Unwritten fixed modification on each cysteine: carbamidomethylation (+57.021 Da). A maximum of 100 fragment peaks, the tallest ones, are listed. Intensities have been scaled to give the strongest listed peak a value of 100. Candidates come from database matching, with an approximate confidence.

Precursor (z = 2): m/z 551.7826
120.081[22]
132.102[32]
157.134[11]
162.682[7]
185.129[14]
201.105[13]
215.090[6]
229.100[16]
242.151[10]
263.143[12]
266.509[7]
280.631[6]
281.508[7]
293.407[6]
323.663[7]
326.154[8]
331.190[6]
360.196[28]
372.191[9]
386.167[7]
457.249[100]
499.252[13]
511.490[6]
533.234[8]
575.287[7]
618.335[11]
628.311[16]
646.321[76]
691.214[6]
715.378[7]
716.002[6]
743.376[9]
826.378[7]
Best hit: LAGAEGFPPML 99%
Modifications: none
Molecular formula: C51H79N11O14S
Calculated monoisotopic mass: 1101.5529 Da
Matched intensity: 76%
Cleavages seen: 7 of 10
Measured neutral mass: 1101.551 Da
Termini: one end was not made by the enzyme
Peak annotations: immonium F 120.08; y1 132.10; a2 157.13; b2 185.13; PM-28 internal 201.11; PM internal 229.10; b3 242.15; y2 263.14; PPM internal 326.15; y3 360.20; y4 457.25; b6 499.25; b7-18 628.31; b7 646.32; a8 715.38; b8 743.38

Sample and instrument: Proteins were proteolysed with Asp-N. The peptide ions were fragmented by HCD; the mass spectrometer was Orbitrap Exploris 480.